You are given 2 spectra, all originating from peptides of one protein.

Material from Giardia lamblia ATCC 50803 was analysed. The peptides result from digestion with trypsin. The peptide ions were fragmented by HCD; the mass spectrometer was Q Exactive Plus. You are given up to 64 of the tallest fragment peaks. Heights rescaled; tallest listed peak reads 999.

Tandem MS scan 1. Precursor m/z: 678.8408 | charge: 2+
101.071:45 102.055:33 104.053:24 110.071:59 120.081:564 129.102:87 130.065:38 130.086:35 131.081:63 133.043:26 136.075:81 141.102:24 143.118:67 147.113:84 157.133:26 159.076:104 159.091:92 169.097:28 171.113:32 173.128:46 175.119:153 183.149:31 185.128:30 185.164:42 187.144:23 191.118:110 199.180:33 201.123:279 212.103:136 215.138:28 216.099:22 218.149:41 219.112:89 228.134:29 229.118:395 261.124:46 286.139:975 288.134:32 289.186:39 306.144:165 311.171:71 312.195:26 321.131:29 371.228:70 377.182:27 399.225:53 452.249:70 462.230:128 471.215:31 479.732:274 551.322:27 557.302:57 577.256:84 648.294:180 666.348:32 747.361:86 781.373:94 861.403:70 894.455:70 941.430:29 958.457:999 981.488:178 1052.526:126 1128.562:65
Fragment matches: 175.12 is y1+ +R, 462.23 is y4+ +ATD, 577.26 is y5+ +D, 648.29 is y6+ +A, 747.36 is y7+ +V, 861.40 is y8+ +N, 958.46 is y9+ +P, 479.73 is y9++, 1128.56 is y11+ +GL, 229.12 is b2+ +DL, 286.14 is b3+ +G, 399.23 is b4+ +L, 941.43 is y9-NH3+, 471.22 is y9-NH3++, 201.12 is a2+, 371.23 is a4+, 143.12 is int. LG-CO, 171.11 is int. LG, 212.10 is int. PN, 311.17 is int. PNV
Best hit: DLGLPNVADATDR
Estimated probability: 0.99
Apparently also in the isolation window: SAFASLDDVYAAK, 2+, precursor 679.34. Ions: 147.11 is y1+, 159.08 is b2+, 218.15 is y2+, 289.19 is y3+, 306.14 is b3+, 377.18 is b4+, 452.25 is y4+, 551.32 is y5+, 666.35 is y6+, 781.37 is y7+, 894.46 is y8+, 981.49 is y9+, 1052.53 is y10+

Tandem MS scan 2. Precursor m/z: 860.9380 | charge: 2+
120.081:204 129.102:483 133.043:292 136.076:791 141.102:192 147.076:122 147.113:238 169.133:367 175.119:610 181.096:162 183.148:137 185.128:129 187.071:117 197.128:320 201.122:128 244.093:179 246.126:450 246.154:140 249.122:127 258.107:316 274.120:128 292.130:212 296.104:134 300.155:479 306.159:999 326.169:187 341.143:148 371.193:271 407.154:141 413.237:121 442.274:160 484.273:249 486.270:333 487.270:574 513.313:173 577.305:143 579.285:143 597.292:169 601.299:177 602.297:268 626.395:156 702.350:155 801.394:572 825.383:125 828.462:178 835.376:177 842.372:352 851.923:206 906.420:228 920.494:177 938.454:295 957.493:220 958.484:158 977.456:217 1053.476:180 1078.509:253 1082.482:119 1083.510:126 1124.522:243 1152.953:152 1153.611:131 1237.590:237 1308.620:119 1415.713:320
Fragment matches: 175.12 is y1+ +R, 306.16 is y2+ +M, 801.39 is y7+, 938.45 is y8+ +H, 1053.48 is y9+ +D, 1124.52 is y10+ +A, 1237.59 is y11+ +L, 1308.62 is y12+ +A, 185.13 is b2+ +IA, 300.16 is b3+ +D, 413.24 is b4+ +I, 484.27 is b5+ +A, 920.49 is b9+, 1415.71 is b14+, 702.35 is y13-H2O++, 851.92 is prec-H2O++, 371.19 is int. ADIA
Best hit: IADIALADHPSPVDMR
Estimated probability: 0.99

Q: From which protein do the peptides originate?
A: PPi-type phosphoenolpyruvate carboxykinase lobe 2 domain-containing protein (GL50803_00101278, A8BEQ2, Giardia intestinalis).

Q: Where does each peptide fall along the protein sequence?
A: IADIALADHPSPVDMR (124-139), DLGLPNVADATDR (356-368).

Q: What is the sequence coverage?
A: That is 29 of 1330 residues, so 2%.